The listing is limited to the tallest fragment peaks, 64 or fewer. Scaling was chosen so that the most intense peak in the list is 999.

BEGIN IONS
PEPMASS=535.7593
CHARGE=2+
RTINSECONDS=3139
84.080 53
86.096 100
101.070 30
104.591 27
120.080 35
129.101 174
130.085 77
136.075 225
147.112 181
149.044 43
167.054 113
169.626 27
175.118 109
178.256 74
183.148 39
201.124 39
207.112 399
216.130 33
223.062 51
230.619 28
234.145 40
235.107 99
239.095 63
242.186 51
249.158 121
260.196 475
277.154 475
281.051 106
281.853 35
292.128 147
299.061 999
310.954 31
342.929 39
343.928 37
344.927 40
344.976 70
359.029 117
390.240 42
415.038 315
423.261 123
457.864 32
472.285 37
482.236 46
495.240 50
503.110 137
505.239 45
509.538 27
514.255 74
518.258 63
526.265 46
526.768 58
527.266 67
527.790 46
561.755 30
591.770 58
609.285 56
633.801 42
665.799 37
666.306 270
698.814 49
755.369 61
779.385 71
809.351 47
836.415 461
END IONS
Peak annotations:
147.112 → y(1)
234.145 → y(2)
495.240 → y(5)
609.285 → y(6)
666.306 → y(7)
779.385 → y(8)
836.415 → y(9)
235.107 → b(2)
292.128 → b(3)
129.101 → y(1)-H2O
130.085 → y(1)-NH3
216.130 → y(2)-H2O
207.112 → a(2)
84.080 → imm K-NH3
86.096 → imm L/I
136.075 → imm Y
Likeliest peptide: AYGLGNSSSSK [99%]
Modifications: none; Chemical formula: C44H71N13O18; Theoretical neutral mass: 1069.5040 Da; Error: +0.0 ppm; Bond coverage: 7 of 10; Residues the ladder does not order: A1-Y2

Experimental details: Experimental condition: organism: Saccharomyces cerevisiae. Protein cleavage by trypsin. The data were collected using HCD fragmentation.